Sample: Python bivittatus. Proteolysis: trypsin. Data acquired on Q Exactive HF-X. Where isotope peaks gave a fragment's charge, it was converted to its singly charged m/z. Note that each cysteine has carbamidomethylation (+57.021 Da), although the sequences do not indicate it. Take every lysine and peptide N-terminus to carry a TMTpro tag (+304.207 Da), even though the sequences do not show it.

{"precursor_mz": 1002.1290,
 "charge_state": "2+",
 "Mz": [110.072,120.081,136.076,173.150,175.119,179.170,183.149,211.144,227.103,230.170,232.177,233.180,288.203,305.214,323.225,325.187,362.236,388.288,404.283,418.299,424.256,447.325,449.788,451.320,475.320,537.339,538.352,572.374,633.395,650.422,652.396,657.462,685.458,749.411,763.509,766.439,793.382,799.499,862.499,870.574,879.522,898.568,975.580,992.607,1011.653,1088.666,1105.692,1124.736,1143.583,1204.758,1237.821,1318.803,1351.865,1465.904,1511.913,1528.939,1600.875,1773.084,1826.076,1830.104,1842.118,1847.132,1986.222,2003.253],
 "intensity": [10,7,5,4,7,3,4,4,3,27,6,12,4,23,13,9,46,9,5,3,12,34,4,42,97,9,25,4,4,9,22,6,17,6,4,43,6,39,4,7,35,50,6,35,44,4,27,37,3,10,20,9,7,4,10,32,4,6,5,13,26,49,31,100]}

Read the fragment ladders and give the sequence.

Charge 2+ and m/z 1002.1290 put the neutral mass of the precursor at 2002.243 Da.

From the C-terminus, the y series, with water plus one proton (19.018) as its origin:
y1 451.320: +432.302 = K(+304.21)
y2 538.352: +87.032 = S
y3 652.396: +114.044 = N
y4 766.439: +114.043 = N
y5 879.522: +113.083 = L/I
y6 992.607: +113.085 = L/I
y7 1105.692: +113.085 = L/I
y8 1204.758: +99.066 = V
y9 1318.803: +114.045 = N
y11 1528.939: +210.136 = a gap that could be L/I + P
Taking the last y ion from MH+ leaves 474.31 = a gap that could be A + V, or G + L/I, after taking off the terminal +304.21

b series, N-terminal residue first, counted from a proton (1.007):
b1 362.236: +361.229 = G with the terminal +304.21
b2 475.320: +113.084 = L/I
b3 572.374: +97.054 = P
b4 685.458: +113.084 = L/I
b5 799.499: +114.041 = N
b6 898.568: +99.069 = V
b7 1011.653: +113.085 = L/I
b8 1124.736: +113.083 = L/I
b9 1237.821: +113.085 = L/I
b10 1351.865: +114.044 = N
b11 1465.904: +114.039 = N
Spacing between the final b ion and MH+ minus water: 519.34 = a gap that could be K(+304.21) + S

Result: GLPLNVILLNNSK, 2002.244 Da (calculated). The ladders do not distinguish L from I.

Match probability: 99%
Peak labels: 183.149 -> internal LP-CO; 211.144 -> internal LP; 305.214 -> cleaved tag; 325.187 -> internal PLN; 362.236 -> b1; 424.256 -> internal PLNV; 447.325 -> a2; 451.320 -> y1; 475.320 -> b2; 537.339 -> internal PLNVI; 538.352 -> y2; 572.374 -> b3; 650.422 -> internal PLNVIL; 652.396 -> y3; 657.462 -> a4; 685.458 -> b4; 749.411 -> y4-NH3; 766.439 -> y4; 799.499 -> b5; 862.499 -> y5-NH3; 870.574 -> a6; 879.522 -> y5; 898.568 -> b6; 975.580 -> y6-NH3; 992.607 -> y6; 1011.653 -> b7; 1088.666 -> y7-NH3; 1105.692 -> y7; 1124.736 -> b8; 1204.758 -> y8; 1237.821 -> b9; 1318.803 -> y9; 1351.865 -> b10; 1465.904 -> b11; 1511.913 -> y11-NH3; 1528.939 -> y11; 2003.253 -> precursor